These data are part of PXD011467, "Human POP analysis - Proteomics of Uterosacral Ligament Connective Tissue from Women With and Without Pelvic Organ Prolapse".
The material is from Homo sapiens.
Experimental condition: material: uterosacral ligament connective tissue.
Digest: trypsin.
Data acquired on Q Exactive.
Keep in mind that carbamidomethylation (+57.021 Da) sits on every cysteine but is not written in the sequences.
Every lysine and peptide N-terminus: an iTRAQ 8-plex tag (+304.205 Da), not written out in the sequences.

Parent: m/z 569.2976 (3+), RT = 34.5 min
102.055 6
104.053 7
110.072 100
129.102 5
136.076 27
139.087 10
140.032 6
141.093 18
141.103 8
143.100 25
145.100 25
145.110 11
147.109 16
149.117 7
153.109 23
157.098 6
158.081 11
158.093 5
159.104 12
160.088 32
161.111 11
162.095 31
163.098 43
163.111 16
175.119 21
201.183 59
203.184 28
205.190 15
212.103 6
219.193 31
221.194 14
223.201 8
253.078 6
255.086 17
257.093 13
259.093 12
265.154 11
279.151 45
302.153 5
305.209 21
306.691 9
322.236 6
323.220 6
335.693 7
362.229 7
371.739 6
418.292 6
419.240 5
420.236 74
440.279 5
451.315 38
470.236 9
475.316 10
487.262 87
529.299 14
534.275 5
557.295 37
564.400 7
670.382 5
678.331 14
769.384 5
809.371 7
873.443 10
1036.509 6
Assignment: DHLYGTLDPNTR
Assignment confidence: 0.99
Lower-ranked matches: none close
Chemical formula: C67[13C]7H116N21[15N]O24
Error: -1.7 ppm
Intensity explained: 39%
Cleavages seen: 6 of 11
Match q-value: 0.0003
Source protein: Cytoplasmic dynein 1 heavy chain 1 (DYNC1H1, Q14204)
Neutral mass: 1704.871 Da
Order not shown by the fragments: G5-D8, P9-T11
Ions assigned: {"175.119": "y1", "487.262": "y4", "873.443": "y8", "1036.509": "y9", "420.236": "b1", "557.295": "b2", "279.151": "b2(2+)", "670.382": "b3", "335.693": "b3(2+)", "158.093": "y1-NH3", "470.236": "y4-NH3", "529.299": "a2", "110.072": "imm H", "136.076": "imm Y"}